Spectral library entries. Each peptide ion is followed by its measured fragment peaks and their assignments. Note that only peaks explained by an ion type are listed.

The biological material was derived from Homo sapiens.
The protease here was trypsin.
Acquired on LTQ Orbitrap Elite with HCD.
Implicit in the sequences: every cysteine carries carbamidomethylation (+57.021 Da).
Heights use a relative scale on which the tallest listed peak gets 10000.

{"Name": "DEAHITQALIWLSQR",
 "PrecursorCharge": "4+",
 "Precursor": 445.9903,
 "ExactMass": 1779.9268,
 "ms2": [[159.091,10000,"imm W"],[175.118,1885,"y1"],[216.097,624,"internal SQ"],[217.082,651,"a2"],[245.076,499,"b2"],[303.176,974,"y2"],[336.678,1176,"y5-17^2"],[373.183,716,"y3-17"],[389.179,823,"b7-18^2"],[390.209,7847,"y3"],[398.180,457,"b7^2"],[433.702,767,"b8^2"],[453.174,1385,"b4"],[486.268,469,"y4-17"],[503.294,5791,"y4"],[566.250,1414,"b5"],[649.288,419,"b6-18"],[667.305,792,"b6"],[671.361,415,"y5-18"],[689.370,3899,"y5"],[777.348,685,"b7-18"],[795.364,1656,"b7"],[802.455,430,"y6"],[866.398,5591,"b8"],[951.494,420,"a9"],[979.488,1927,"b9"],[1092.567,370,"b10"]]}
Confidence: confident, 99%

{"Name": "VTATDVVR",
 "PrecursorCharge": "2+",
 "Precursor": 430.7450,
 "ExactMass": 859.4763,
 "ms2": [[145.097,873,"internal TA-28"],[158.093,260,"y1-17"],[173.092,786,"internal TA"],[173.128,3950,"a2"],[175.119,1742,"y1"],[183.113,1791,"b2-18"],[201.124,1638,"b2"],[254.149,594,"b3-18"],[257.161,466,"y2-17"],[274.186,327,"y2"],[288.119,325,"internal ATD"],[372.205,366,"y7-18^2"],[373.256,2029,"y3"],[387.188,374,"internal ATDV"],[488.285,1512,"y4"],[589.331,3767,"y5"],[642.357,551,"y6-18"],[660.367,10000,"y6"],[743.406,840,"y7-18"],[761.415,6128,"y7"]]}
Confidence: confident, 99%

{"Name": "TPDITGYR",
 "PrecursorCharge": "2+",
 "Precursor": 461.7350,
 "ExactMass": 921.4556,
 "ms2": [[136.075,326,"imm Y"],[158.093,185,"y1-17"],[171.113,2150,"a2"],[175.119,912,"y1"],[181.097,300,"b2-18"],[185.092,1111,"internal PD-28"],[199.108,1150,"b2"],[213.087,4148,"internal PD"],[296.124,435,"b3-18"],[314.134,1768,"b3"],[321.154,273,"y2-17"],[326.169,668,"internal PDI"],[338.180,238,"y2"],[378.177,445,"y3-17"],[395.203,1927,"y3"],[399.221,435,"a4"],[402.204,193,"y7-18^2"],[409.207,168,"b4-18"],[411.211,4351,"y7^2"],[427.217,369,"b4"],[452.728,260,"precursor-18^2"],[479.225,500,"y4-17"],[496.251,6484,"y4"],[591.319,201,"y5-18"],[609.334,5747,"y5"],[706.354,203,"y6-18"],[724.362,10000,"y6"],[821.414,2129,"y7"]]}
Confidence: confident, 99%